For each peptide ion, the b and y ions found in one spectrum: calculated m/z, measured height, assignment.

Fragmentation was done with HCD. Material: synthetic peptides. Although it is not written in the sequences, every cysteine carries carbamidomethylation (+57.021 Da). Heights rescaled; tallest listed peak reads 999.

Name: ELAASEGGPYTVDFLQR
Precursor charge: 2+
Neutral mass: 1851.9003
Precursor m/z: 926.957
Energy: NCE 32
# mass|Abundance|ion
175.12|459|y1+
243.13|612|b2+
303.18|180|y2+
314.17|582|b3+
385.21|125|b4+
416.26|166|y3+
563.33|699|y4+
569.80|93|y9++
658.30|45|b7+
678.36|457|y5+
777.43|361|y6+
878.47|413|y7+
1041.54|83|y8+
1138.59|718|y9+
1195.61|441|y10+
1252.63|999|y11+
1381.67|352|y12+
1468.71|517|y13+
1539.74|199|y14+
1610.78|106|y15+
$$$$

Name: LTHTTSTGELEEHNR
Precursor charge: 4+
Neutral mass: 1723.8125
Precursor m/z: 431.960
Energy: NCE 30
# mass|Abundance|ion
175.12|93|y1+
213.61|47|y3++
215.14|115|b2+
289.16|153|y2+
342.66|69|y5++
352.20|69|b3+
391.18|48|y10+++
399.20|420|y6++
426.22|286|y3+
453.25|48|b4+
463.72|179|y7++
492.23|999|y8++
504.23|65|y13+++
537.92|279|y14+++
542.75|262|y9++
555.26|316|y4+
586.27|159|y10++
641.33|59|b6+
684.31|285|y5+
687.32|71|y12++
797.39|132|y6+
983.45|49|y8+
$$$$

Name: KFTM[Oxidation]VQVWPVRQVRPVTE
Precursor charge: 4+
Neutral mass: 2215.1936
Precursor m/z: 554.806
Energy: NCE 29
# mass|Abundance|ion
148.06|99|y1+
262.63|37|b4++
312.16|24|b5++
376.19|99|b6++
377.22|18|b3+
456.26|28|y11+++
518.77|33|b8++
524.25|168|b4+
542.32|22|y9++
590.84|999|y10++
623.32|117|b5+
683.88|549|y11++
690.39|42|b17+++
733.42|460|y12++
751.38|110|b6+
797.45|141|y13++
850.45|121|b7+
$$$$

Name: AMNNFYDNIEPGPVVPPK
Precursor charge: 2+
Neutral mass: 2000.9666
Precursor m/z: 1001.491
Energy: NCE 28
# mass|Abundance|ion
147.11|10|y1+
203.08|10|b2+
244.17|118|y2+
317.13|14|b3+
341.22|999|y3+
431.17|53|b4+
440.29|59|y4+
578.24|137|b5+
636.41|33|y6+
693.43|28|y7+
741.30|34|b6+
790.48|417|y8+
856.33|17|b7+
919.52|270|y9+
970.37|15|b8+
1032.61|69|y10+
1083.46|79|b9+
1146.65|70|y11+
1212.50|88|b10+
1261.68|163|y12+
1424.74|165|y13+
1571.81|34|y14+
1661.76|14|b15+
$$$$

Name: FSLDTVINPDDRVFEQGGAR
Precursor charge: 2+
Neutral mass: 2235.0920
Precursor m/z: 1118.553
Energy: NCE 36
# mass|Abundance|ion
175.12|471|y1+
235.11|236|b2+
246.16|29|y2+
303.18|59|y3+
360.20|183|y4+
463.22|201|b4+
488.26|462|y5+
564.27|140|b5+
567.79|999|y10++
617.30|143|y6+
663.33|125|b6+
673.83|276|y12++
730.85|133|y13++
764.37|200|y7+
776.42|33|b7+
787.39|107|y14++
836.92|64|y15++
863.44|316|y8+
887.45|963|y16++
890.46|28|b8+
944.96|46|y17++
1001.50|61|y18++
1019.54|182|y9+
1134.57|79|y10+
1346.64|49|y12+
1373.67|28|b12+
$$$$

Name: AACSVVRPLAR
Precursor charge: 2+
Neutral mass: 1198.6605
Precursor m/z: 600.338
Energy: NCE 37
# mass|Abundance|ion
143.08|205|b2+
175.12|999|y1+
246.16|56|y2+
303.11|244|b3+
356.23|55|y6++
390.14|64|b4+
405.77|60|y7++
449.29|98|y8++
456.29|566|y4+
489.21|70|b5+
529.30|204|y9++
564.82|115|y10++
711.46|42|y6+
744.38|180|b7+
954.52|97|b9+
1025.56|251|b10+
$$$$

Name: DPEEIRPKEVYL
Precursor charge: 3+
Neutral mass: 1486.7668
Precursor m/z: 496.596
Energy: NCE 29
# mass|Abundance|ion
132.10|999|y1+
213.09|339|b2+
295.17|551|y2+
342.13|233|b3+
370.68|61|b6++
394.23|19|y3+
452.77|73|y7++
471.17|209|b4+
483.26|21|b8++
509.31|266|y8++
523.28|22|y4+
547.78|130|b9++
573.83|325|y9++
584.26|45|b5+
597.31|247|b10++
638.35|911|y10++
678.84|156|b11++
686.88|249|y11++
740.36|82|b6+
748.42|62|y6+
904.53|14|y7+
1094.55|13|b9+
$$$$

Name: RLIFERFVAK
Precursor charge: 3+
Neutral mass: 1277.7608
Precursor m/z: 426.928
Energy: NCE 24
# mass|Abundance|ion
147.11|224|y1+
218.15|41|y2+
270.19|10|b2+
310.70|35|y5++
317.22|9|y3+
383.28|27|b3+
408.25|42|b6++
448.75|11|y7++
464.29|13|y4+
481.78|67|b7++
505.30|12|y8++
531.32|255|b8++
561.84|20|y9++
566.83|999|b9++
659.39|21|b5+
$$$$